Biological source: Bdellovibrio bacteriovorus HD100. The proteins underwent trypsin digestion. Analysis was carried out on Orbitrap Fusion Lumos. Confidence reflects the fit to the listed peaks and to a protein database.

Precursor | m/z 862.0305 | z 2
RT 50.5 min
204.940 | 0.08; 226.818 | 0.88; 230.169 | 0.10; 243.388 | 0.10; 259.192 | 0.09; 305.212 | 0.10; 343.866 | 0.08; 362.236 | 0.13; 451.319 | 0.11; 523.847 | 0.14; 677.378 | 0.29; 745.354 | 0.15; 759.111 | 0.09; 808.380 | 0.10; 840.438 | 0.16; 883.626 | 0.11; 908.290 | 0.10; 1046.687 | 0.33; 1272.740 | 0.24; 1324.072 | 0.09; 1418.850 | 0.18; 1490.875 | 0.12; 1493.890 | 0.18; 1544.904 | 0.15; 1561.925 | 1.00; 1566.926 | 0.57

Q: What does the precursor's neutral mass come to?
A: Evaluating 2 × (m/z − 1.00728) gives 1722.046 Da.

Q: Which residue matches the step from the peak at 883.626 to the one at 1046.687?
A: With a residue mass of 163.063, tyrosine (Y) matches the gap of 163.061.

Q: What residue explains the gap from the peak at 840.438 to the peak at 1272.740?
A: Difference 432.302, in line with lysine (K) with a TMTpro tag (residue mass 432.302).

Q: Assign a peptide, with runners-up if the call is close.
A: {"[+304.2071]-GLSDYK[+304.2071]K[+304.2071]": "fairly confident, 95%"}

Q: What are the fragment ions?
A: 451.319 y_1 | 883.626 y_2 | 1046.687 y_3 | 362.236 b_1 | 677.378 b_4 | 840.438 b_5 | 1272.740 b_6 | 305.212 intact tag

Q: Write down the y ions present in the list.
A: y1, y2 and y3.

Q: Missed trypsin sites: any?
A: 1, namely after K6.

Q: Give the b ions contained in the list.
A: b1, b4, b5 and b6.